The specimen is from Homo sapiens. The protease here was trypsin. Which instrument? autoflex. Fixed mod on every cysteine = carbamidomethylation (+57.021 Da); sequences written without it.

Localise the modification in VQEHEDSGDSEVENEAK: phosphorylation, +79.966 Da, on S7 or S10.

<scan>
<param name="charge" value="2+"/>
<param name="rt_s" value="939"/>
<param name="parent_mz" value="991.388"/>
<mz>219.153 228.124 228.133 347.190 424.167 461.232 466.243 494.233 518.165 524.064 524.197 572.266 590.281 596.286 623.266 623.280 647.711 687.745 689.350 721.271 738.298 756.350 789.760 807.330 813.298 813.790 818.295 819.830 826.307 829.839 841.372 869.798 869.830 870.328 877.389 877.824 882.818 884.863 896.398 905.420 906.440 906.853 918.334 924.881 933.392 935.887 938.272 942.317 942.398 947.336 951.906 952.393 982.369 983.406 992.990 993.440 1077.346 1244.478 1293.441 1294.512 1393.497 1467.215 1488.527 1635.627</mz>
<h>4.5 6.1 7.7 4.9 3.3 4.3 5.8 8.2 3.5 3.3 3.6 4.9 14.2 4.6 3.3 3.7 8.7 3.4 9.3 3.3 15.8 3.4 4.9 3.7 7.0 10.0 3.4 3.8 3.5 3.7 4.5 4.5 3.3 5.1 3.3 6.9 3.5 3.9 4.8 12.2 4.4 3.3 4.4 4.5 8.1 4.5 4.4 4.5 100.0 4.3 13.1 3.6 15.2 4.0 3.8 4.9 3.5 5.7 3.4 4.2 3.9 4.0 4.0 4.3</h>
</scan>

The modified residue is S7: VQEHEDS(+79.97)GDSEVENEAK. The assignment to S7 agrees with y_8 at 905.420 and b_9 at 1077.346, while the assignment to S10 does not.

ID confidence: very high, 99%
Peaks accounted for:
| m/z | ion |
|---|---|
| 228.133 | b_2 |
| 347.190 | y_3 |
| 461.232 | y_4 |
| 466.243 | a_4 |
| 494.233 | b_4 |
| 572.266 | y_5-18 |
| 590.281 | y_5 |
| 623.280 | b_5 |
| 687.745 | b_12-18^2 |
| 689.350 | y_6 |
| 721.271 | b_6-17 |
| 738.298 | b_6 |
| 807.330 | b_7-98 |
| 813.298 | y_14^2 |
| 818.295 | b_14^2 |
| 877.824 | y_15^2 |
| 882.818 | b_15^2 |
| 905.420 | y_8 |
| 918.334 | b_16^2 |
| 942.398 | p-98^2 |
| 982.369 | p-18^2 |
| 1077.346 | b_9 |
| 1244.478 | y_11 |
| 1293.441 | b_11 |
| 1294.512 | b_12-98 |
| 1488.527 | y_13 |